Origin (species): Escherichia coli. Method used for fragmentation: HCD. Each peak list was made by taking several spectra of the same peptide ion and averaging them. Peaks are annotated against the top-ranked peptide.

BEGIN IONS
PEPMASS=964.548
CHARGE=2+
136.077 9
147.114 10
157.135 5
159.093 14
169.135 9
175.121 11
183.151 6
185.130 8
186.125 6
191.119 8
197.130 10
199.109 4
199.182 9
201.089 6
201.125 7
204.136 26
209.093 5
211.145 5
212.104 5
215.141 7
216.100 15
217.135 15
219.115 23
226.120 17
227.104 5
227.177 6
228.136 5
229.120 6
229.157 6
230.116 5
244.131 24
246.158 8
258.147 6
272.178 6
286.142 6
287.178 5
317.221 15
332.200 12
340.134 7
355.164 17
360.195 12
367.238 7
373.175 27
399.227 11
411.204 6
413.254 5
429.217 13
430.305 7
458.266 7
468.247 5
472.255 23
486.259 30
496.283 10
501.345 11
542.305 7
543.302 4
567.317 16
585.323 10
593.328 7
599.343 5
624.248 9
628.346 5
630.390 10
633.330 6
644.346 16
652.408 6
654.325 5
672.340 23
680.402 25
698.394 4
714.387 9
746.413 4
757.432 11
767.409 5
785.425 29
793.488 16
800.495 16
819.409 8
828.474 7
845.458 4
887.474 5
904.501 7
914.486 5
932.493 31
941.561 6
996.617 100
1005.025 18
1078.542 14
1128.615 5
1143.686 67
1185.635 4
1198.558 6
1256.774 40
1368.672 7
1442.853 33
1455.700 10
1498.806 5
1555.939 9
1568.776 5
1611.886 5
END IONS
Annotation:
147.114,y(1)
204.136,y(2)
317.221,y(3)
430.305,y(4)
501.345,y(5)
630.390,y(6)
800.495,y(8)
996.617,y(10)
1143.686,y(11)
1256.774,y(12)
1442.853,y(13)
1555.939,y(14)
244.131,b(2)
373.175,b(3)
486.259,b(4)
672.340,b(5)
785.425,b(6)
932.493,b(7)
1128.615,b(9)
1185.635,b(10)
593.328,b(10)++
714.387,b(12)++
1498.806,b(13)
1611.886,b(14)
186.125,y(2)-H2O
226.120,b(2)-H2O
227.104,b(2)-NH3
355.164,b(3)-H2O
468.247,b(4)-H2O
654.325,b(5)-H2O
767.409,b(6)-H2O
914.486,b(7)-H2O
458.266,a(4)
644.346,a(5)
757.432,a(6)
904.501,a(7)
157.135,internal AL-CO
169.135,internal PV-CO
185.130,internal AL
197.130,internal PV
199.182,internal LI-CO
201.089,internal EA
227.177,internal LI
258.147,internal KE
367.238,internal PVGI
399.227,internal VGIE
411.204,internal ELW-H2O
413.254,internal LWL
429.217,internal ELW
496.283,internal PVGIE
542.305,internal ELWL
567.317,internal PVGIEA
159.093,immonium W
543.302,internal ELWL isotope
Top candidate: DKELWLFPVGIEALIGK [very strong]
Modifications: none | Chemical formula: C93H146N20O24 | Monoisotopic mass: 1927.0819 Da | Share of listed intensity explained: 66% | Protein: Ribosomal RNA small subunit methyltransferase F (rsmF, P76273) | Protein positions: 361-377 | Order not shown by the fragments: D1-K2, P8-V9